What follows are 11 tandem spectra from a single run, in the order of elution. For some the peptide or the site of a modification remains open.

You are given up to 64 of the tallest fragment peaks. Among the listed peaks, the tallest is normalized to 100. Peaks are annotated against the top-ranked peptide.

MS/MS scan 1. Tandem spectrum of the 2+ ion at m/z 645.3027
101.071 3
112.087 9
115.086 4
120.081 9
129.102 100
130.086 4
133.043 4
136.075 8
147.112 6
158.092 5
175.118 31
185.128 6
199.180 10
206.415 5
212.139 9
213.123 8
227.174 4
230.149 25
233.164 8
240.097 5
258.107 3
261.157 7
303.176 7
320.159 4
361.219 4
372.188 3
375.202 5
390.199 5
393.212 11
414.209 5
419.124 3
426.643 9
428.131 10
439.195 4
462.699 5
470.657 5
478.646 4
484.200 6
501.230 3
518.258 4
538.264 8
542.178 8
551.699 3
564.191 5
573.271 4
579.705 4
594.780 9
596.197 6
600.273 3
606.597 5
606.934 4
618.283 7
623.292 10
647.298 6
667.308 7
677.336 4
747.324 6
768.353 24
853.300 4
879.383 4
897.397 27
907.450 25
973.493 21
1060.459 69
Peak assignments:
  112.087 imm R-NH3
  136.075 imm Y
  158.092 y1-NH3
  175.118 y1
  212.139 b2-H2O
  213.123 b2-NH3
  230.149 b2
  375.202 b3-H2O
  393.212 b3
  439.195 y3
  538.264 y4
  594.780 y9++
  667.308 y5
  768.353 y6
  879.383 y7-H2O
  897.397 y7
  1060.459 y8
Best candidate: TKYETEVTM[+31.9898]R
Match confidence: fairly confident, 85%
Competing matches: nothing close
Intensity explained: 41%
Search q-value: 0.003

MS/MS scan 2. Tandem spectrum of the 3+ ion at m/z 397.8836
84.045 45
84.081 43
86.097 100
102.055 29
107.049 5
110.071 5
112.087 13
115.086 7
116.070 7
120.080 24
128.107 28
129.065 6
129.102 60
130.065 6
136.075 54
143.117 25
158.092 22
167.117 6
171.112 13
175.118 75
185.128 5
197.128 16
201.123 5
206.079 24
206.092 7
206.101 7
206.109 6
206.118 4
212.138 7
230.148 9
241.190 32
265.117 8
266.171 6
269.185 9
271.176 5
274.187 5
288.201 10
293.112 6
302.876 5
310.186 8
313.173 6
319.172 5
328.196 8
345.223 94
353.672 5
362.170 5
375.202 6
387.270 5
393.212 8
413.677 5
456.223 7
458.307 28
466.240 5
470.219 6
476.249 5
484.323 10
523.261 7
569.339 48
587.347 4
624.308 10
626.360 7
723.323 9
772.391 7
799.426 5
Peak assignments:
  84.045 imm E-H2O
  84.081 imm K-NH3
  86.097 imm L/I
  102.055 imm E
  112.087 imm R-NH3
  136.075 imm Y
  143.117 LG-CO internal
  158.092 y1-NH3
  171.112 LG internal
  175.118 y1
  212.138 b2-H2O
  230.148 b2
  265.117 YE-CO internal
  271.176 y2-NH3
  288.201 y2
  293.112 YE internal
  328.196 y3-NH3
  345.223 y3
  375.202 b3-H2O
  393.212 b3
  458.307 y4
  569.339 y5-H2O
  587.347 y5
  799.426 y7
Best candidate: TKYET[-18.0106]ELGLR
Match confidence: tentative, 40%
Competing matches: TKYE[-18.0106]TELGLR (doubtful, 25%); TKYETE[-18.0106]LGLR (doubtful, 20%)

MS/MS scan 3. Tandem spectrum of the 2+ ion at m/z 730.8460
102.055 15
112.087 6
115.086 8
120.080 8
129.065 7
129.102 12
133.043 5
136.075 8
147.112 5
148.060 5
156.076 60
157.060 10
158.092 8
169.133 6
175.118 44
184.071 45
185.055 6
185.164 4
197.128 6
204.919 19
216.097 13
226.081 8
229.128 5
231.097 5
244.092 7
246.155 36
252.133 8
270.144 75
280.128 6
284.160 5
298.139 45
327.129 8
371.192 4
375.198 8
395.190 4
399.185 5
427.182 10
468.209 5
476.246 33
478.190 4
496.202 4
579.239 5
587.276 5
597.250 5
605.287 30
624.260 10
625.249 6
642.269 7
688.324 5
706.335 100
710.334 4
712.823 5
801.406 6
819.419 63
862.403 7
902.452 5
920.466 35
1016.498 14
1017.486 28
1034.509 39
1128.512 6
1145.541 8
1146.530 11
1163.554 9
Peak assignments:
  102.055 imm E
  112.087 imm R-NH3
  157.060 a2
  158.092 y1-NH3
  175.118 y1
  185.055 b2
  216.097 NT internal
  226.081 EN-H2O internal
  229.128 y2-NH3
  231.097 TE internal
  244.092 EN internal
  246.155 y2
  270.144 a3
  280.128 b3-H2O
  298.139 b3
  375.198 y3
  399.185 a4
  427.182 b4
  476.246 y4
  587.276 y5-H2O
  605.287 y5
  624.260 b6-H2O
  625.249 b6-NH3
  642.269 b6
  688.324 y6-H2O
  706.335 y6
  801.406 y7-H2O
  819.419 y7
  902.452 y8-H2O
  920.466 y8
  1016.498 y9-H2O
  1017.486 y9-NH3
  1034.509 y9
  1145.541 y10-H2O
  1146.530 y10-NH3
  1163.554 y10
Best candidate: D[-18.0106]SLENTLTETEAR
Match confidence: tentative, 50%
Competing matches: DS[-18.0106]LENTLTETEAR (doubtful, 35%)

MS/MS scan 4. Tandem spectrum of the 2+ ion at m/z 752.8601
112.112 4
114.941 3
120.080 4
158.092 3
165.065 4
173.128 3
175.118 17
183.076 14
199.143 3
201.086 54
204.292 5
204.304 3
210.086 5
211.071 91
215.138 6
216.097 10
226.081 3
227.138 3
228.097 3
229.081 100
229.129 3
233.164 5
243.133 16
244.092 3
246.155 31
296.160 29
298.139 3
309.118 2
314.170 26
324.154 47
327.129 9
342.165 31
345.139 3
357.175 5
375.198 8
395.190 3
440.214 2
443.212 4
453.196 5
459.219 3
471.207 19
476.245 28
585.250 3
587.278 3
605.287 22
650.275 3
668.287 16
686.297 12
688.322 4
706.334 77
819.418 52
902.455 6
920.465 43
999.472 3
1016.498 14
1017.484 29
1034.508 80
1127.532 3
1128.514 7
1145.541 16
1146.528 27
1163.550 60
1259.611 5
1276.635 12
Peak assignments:
  158.092 y1-NH3
  175.118 y1
  201.086 a2
  211.071 b2-H2O
  215.138 TL internal
  216.097 NT internal
  226.081 EN-H2O internal
  229.081 b2
  229.129 y2-NH3
  243.133 LE internal
  244.092 EN internal
  246.155 y2
  314.170 a3
  324.154 b3-H2O
  327.129 ENT-H2O internal
  342.165 b3
  345.139 ENT internal
  357.175 LEN internal
  375.198 y3
  443.212 a4
  453.196 b4-H2O
  459.219 y4-NH3
  471.207 b4
  476.245 y4
  585.250 b5
  587.278 y5-H2O
  605.287 y5
  668.287 b6-H2O
  686.297 b6
  688.322 y6-H2O
  706.334 y6
  819.418 y7
  902.455 y8-H2O
  920.465 y8
  1016.498 y9-H2O
  1017.484 y9-NH3
  1034.508 y9
  1145.541 y10-H2O
  1146.528 y10-NH3
  1163.550 y10
  1259.611 y11-NH3
  1276.635 y11
Best candidate: [+26.0157]-DSLENTLTETEAR
Match confidence: fairly confident, 85%
Competing matches: nothing close
Intensity explained: 90%
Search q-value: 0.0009

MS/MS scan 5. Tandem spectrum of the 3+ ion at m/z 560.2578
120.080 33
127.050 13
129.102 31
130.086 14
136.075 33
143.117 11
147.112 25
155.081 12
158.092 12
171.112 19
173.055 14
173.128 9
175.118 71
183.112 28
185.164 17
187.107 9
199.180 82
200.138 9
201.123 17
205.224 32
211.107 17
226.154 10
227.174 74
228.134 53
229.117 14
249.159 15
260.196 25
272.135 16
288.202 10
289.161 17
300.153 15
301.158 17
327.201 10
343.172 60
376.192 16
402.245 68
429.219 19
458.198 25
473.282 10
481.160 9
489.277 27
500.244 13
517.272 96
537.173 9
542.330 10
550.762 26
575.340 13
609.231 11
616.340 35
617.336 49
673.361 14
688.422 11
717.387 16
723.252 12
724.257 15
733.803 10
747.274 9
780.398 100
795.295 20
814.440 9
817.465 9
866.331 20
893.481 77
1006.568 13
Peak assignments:
  158.092 y1-NH3
  175.118 y1
  200.138 a2
  211.107 b2-NH3
  228.134 b2
  272.135 y2-NH3
  289.161 y2
  327.201 b3
  402.245 y3
  500.244 y4-NH3
  517.272 y4
  616.340 y5
  717.387 y6
  723.252 b6
  814.440 y7
Best candidate: LNVEVDAAPTVDLNR with an iron(III) ion in place of three protons (+52.911 Da); the site is not settled
Match confidence: fairly confident, 90%
Competing matches: nothing close

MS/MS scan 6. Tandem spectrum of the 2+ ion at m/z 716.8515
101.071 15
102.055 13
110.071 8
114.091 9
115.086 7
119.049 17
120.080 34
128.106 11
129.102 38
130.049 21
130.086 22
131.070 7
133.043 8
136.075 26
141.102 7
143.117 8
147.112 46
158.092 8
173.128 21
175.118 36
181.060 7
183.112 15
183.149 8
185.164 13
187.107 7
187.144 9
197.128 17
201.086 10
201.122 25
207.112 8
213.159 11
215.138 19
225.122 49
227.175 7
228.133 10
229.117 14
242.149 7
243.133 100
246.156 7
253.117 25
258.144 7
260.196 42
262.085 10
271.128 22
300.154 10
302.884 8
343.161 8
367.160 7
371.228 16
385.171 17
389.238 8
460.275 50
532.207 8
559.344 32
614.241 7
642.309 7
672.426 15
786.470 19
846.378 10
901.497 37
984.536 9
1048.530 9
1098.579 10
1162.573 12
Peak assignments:
  102.055 imm E
  114.091 a1
  129.102 y1-H2O
  130.086 y1-NH3
  147.112 y1
  243.133 a2
  253.117 b2-H2O
  260.196 y2
  271.128 b2
  300.154 LGE internal
  343.161 ENV internal
  367.160 b3-H2O
  371.228 y3-H2O
  385.171 b3
  389.238 y3
  532.207 b4
  559.344 y5
  901.497 y8
  984.536 y9-CH4SO
  1048.530 y9
  1098.579 y10-CH4SO
  1162.573 y10
Best candidate: [+42.0106]-VENM[+15.9949]ENVLGELK
Match confidence: tentative, 60%
Competing matches: [+42.0106]-VEM[+15.9949]NENVLGELK (doubtful, 10%)

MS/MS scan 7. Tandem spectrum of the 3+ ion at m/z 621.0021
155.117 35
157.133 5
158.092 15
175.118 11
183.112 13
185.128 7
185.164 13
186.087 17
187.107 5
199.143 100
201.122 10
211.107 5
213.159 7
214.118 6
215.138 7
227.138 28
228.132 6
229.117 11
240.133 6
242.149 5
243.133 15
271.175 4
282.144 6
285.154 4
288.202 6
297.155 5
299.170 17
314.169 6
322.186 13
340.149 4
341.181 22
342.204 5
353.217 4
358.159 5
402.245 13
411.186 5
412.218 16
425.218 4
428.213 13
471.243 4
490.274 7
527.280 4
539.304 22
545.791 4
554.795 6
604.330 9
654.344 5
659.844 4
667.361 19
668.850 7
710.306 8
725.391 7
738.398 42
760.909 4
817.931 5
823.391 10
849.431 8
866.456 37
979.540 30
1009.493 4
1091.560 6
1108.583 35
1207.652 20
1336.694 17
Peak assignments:
  157.133 AL-CO internal
  158.092 y1-NH3
  175.118 y1
  185.128 AL internal
  186.087 NA internal
  199.143 a2
  201.122 EV-CO internal
  211.107 EV-H2O internal
  214.118 VN internal
  215.138 LE-CO internal
  227.138 b2
  228.132 NL internal
  229.117 EV internal
  242.149 LQ internal
  243.133 LE internal
  271.175 y2-NH3
  285.154 VNA internal
  288.202 y2
  299.170 NAL internal
  314.169 ALE internal
  340.149 EVE-H2O internal
  341.181 b3
  342.204 LEV internal
  358.159 EVE internal
  402.245 y3
  412.218 b4
  425.218 y7-NH3++
  428.213 NALE internal
  471.243 LEVE internal
  490.274 y8++
  539.304 y4
  545.791 y9-H2O++
  554.795 y9++
  604.330 y10++
  654.344 b6
  659.844 y11-H2O++
  667.361 y5
  668.850 y11++
  725.391 y12++
  738.398 y6
  760.909 y13++
  817.931 y14++
  849.431 y7-NH3
  866.456 y7
  979.540 y8
  1091.560 y9-NH3
  1108.583 y9
  1207.652 y10
  1336.694 y11
Best candidate: [+26.0157]-TVNALEVELQAQHNLR
Match confidence: fairly confident, 85%
Competing matches: nothing close
Intensity explained: 83%
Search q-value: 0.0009

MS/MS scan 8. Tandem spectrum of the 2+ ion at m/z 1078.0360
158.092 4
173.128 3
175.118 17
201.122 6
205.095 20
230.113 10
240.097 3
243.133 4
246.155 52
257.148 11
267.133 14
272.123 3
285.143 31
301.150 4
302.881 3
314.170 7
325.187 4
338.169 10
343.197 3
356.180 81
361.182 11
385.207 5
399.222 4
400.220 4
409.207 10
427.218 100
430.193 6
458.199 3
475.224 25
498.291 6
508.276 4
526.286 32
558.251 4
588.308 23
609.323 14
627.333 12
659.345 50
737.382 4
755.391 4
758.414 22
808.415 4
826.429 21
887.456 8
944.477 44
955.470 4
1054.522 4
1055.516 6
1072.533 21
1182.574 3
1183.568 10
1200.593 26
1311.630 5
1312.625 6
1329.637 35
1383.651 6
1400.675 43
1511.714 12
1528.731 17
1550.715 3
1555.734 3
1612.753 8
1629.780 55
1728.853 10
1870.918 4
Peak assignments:
  158.092 y1-NH3
  173.128 VT-CO internal
  175.118 y1
  201.122 VT internal
  230.113 TQ internal
  246.155 y2
  257.148 a2
  267.133 b2-H2O
  272.123 EAA internal
  285.143 b2
  301.150 TQA internal
  338.169 b3-H2O
  343.197 AAVT internal
  356.180 b3
  361.182 y3
  399.222 a4
  400.220 AVTQ internal
  409.207 b4-H2O
  427.218 b4
  430.193 TQAE internal
  458.199 y4-NH3
  475.224 y4
  498.291 a5
  508.276 b5-H2O
  526.286 b5
  588.308 y5
  609.323 b6-H2O
  627.333 b6
  659.345 y6
  737.382 b7-H2O
  755.391 b7
  758.414 y7
  808.415 b8-H2O
  826.429 b8
  887.456 y8
  944.477 y9
  955.470 b9
  1054.522 y10-H2O
  1055.516 y10-NH3
  1072.533 y10
  1182.574 y11-H2O
  1183.568 y11-NH3
  1200.593 y11
  1311.630 y12-H2O
  1312.625 y12-H2O isotope
  1329.637 y12
  1383.651 y13-NH3
  1400.675 y13
  1511.714 y14-NH3
  1528.731 y14
  1612.753 y15-NH3
  1629.780 y15
  1728.853 y16
  1870.918 y18
Best candidate: [+42.0106]-LEAAVTQAEQQGEVALNDAR
Match confidence: tentative, 50%
Competing matches: nothing close

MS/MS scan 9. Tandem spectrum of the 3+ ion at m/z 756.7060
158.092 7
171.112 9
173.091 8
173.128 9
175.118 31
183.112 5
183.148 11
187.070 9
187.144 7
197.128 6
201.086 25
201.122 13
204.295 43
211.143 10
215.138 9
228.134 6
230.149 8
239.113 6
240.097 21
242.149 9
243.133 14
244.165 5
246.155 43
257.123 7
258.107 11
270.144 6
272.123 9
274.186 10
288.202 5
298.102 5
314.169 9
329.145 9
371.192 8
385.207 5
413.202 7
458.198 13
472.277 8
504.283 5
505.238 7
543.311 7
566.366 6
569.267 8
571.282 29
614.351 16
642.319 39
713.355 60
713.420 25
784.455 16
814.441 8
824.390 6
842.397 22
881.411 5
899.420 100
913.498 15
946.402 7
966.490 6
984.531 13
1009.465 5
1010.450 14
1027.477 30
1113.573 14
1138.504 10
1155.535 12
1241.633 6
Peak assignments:
  158.092 y1-NH3
  171.112 AV internal
  173.091 EA-CO internal
  175.118 y1
  187.070 GE internal
  201.086 EA internal
  215.138 LE-CO internal
  230.149 b2
  240.097 EQ-H2O internal
  242.149 AAV internal
  243.133 LE internal
  246.155 y2
  257.123 QQ internal
  258.107 EQ internal
  272.123 EAA internal
  314.169 LEA internal
  329.145 AEQ internal
  371.192 EAAV internal
  385.207 LEAA internal
  458.198 y4
  472.277 b4
  505.238 y10-H2O++
  543.311 b5
  569.267 y11-H2O++
  571.282 y5
  614.351 b6
  642.319 y6
  713.355 y7
  713.420 b7
  784.455 b8
  824.390 y8-H2O
  842.397 y8
  881.411 y9-H2O
  899.420 y9
  913.498 b9
  984.531 b10
  1009.465 y10-H2O
  1010.450 y10-NH3
  1027.477 y10
  1113.573 b11
  1138.504 y11-NH3
  1155.535 y11
  1241.633 b12
Best candidate: TKLEAAVAEAEQQGEAALN[-17.0265]DAR
Match confidence: leaning, 75%
Competing matches: nothing close

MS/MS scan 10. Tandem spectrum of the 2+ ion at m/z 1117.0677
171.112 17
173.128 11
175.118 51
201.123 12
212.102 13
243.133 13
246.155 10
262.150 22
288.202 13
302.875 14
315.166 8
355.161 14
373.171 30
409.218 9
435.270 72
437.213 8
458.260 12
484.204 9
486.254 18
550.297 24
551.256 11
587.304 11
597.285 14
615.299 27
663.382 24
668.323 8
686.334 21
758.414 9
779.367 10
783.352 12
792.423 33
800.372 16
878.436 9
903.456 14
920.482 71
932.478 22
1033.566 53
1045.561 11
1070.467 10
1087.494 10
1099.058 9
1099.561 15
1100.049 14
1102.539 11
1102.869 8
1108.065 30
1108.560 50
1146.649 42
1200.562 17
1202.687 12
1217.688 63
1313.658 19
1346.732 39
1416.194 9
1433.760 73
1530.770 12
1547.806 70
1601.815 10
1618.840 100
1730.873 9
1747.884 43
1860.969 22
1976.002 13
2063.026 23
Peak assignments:
  171.112 b1
  175.118 y1
  243.133 LE internal
  288.202 y2
  355.161 b3-H2O
  373.171 b3
  435.270 y3
  458.260 a4
  486.254 b4
  550.297 y4
  587.304 a5
  597.285 b5-H2O
  615.299 b5
  663.382 y5
  668.323 b6-H2O
  686.334 b6
  783.352 b7-NH3
  792.423 y6
  800.372 b7
  903.456 y7-NH3
  920.482 y7
  1033.566 y8
  1070.467 b10-NH3
  1087.494 b10
  1108.065 parent-H2O++
  1108.560 parent-NH3++
  1146.649 y9
  1200.562 b11
  1217.688 y10
  1313.658 b12
  1346.732 y11
  1433.760 y12
  1530.770 y13-NH3
  1547.806 y13
  1601.815 y14-NH3
  1618.840 y14
  1747.884 y15
  1860.969 y16
  1976.002 y17
  2063.026 y18
Best candidate: [+42.0106]-KSDLEANSEALIQEIDFLR
Match confidence: fairly confident, 90%
Competing matches: nothing close
Intensity explained: 82%
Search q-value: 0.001

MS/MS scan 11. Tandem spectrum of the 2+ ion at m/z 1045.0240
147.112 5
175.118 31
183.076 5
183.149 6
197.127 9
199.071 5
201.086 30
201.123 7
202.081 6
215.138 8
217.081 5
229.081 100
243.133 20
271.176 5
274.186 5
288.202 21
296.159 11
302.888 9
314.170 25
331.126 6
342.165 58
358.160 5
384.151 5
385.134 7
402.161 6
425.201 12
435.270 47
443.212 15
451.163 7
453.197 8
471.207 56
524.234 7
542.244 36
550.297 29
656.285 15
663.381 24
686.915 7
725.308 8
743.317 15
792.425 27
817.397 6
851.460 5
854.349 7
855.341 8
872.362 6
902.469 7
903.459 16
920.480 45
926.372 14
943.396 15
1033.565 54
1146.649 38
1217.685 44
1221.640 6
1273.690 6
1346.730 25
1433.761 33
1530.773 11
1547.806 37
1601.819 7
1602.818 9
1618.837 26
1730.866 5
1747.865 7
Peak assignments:
  175.118 y1
  199.071 SE-H2O internal
  201.086 a2
  202.081 NS internal
  215.138 LE-CO internal
  217.081 SE internal
  229.081 b2
  243.133 LE internal
  271.176 y2-NH3
  288.202 y2
  314.170 a3
  331.126 NSE internal
  342.165 b3
  358.160 DLE internal
  402.161 EANS internal
  435.270 y3
  443.212 a4
  453.197 b4-H2O
  471.207 b4
  524.234 b5-H2O
  542.244 b5
  550.297 y4
  656.285 b6
  663.381 y5
  725.308 b7-H2O
  743.317 b7
  792.425 y6
  854.349 b8-H2O
  855.341 b8-NH3
  872.362 b8
  902.469 y7-H2O
  903.459 y7-NH3
  920.480 y7
  926.372 b9-NH3
  943.396 b9
  1033.565 y8
  1146.649 y9
  1217.685 y10
  1346.730 y11
  1433.761 y12
  1530.773 y13-NH3
  1547.806 y13
  1601.819 y14-NH3
  1602.818 y14-NH3 isotope
  1618.837 y14
  1730.866 y15-NH3
Best candidate: [+26.0157]-SDLEANSEALIQEIDFLR
Match confidence: fairly confident, 90%
Competing matches: nothing close
Intensity explained: 89%
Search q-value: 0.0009

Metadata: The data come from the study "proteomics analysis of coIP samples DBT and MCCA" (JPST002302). Material from Mus musculus was analysed. Sample conditions: genotype: wild type; treatment: anti-MCCA antibody pull-down. Enzymatic digestion was performed using trypsin. Precursors were fragmented using HCD; instrument: Q Exactive.